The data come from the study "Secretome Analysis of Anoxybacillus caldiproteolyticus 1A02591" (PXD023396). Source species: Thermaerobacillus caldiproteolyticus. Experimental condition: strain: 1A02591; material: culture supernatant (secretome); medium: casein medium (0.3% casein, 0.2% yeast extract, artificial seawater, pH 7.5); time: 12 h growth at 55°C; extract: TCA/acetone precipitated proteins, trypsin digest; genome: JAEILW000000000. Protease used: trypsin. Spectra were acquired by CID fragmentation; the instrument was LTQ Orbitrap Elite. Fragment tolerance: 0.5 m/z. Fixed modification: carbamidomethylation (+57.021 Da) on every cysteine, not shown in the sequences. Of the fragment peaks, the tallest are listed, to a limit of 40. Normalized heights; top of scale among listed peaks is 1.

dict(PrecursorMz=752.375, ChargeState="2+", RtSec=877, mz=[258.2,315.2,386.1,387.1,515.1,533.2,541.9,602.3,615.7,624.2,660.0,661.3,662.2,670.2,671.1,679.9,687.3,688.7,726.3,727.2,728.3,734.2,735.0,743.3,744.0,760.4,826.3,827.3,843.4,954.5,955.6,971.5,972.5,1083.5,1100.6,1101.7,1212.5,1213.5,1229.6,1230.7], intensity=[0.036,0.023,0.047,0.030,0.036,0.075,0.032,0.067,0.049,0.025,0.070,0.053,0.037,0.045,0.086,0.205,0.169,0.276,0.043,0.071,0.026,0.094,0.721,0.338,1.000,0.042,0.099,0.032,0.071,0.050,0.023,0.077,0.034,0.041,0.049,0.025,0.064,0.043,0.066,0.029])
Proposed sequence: QGDRTGEVKEEQK
How sure: confident, 99%
Mods: none | Theoretical neutral mass: 1502.7325 Da | Bonds covered: 8 of 12 | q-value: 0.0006 | Stretches of unproven order: R4-E7, Q12-K13
Identified fragments:
m/z 533.2: y4
m/z 661.3: y5
m/z 760.4: y6
m/z 602.3: y10++
m/z 660.0: y11++
m/z 688.7: y12++
m/z 843.4: b8
m/z 971.5: b9
m/z 1100.6: b10
m/z 1229.6: b11
m/z 258.2: y2-NH3
m/z 726.3: b7-H2O
m/z 826.3: b8-NH3
m/z 954.5: b9-NH3
m/z 1083.5: b10-NH3
m/z 1212.5: b11-NH3
m/z 743.3: p-H2O++
m/z 827.3: b8-NH3 iso1
m/z 955.6: b9-NH3 iso1
m/z 972.5: b9 iso1
m/z 1101.7: b10 iso1
m/z 1213.5: b11-NH3 iso1
m/z 1230.7: b11 iso1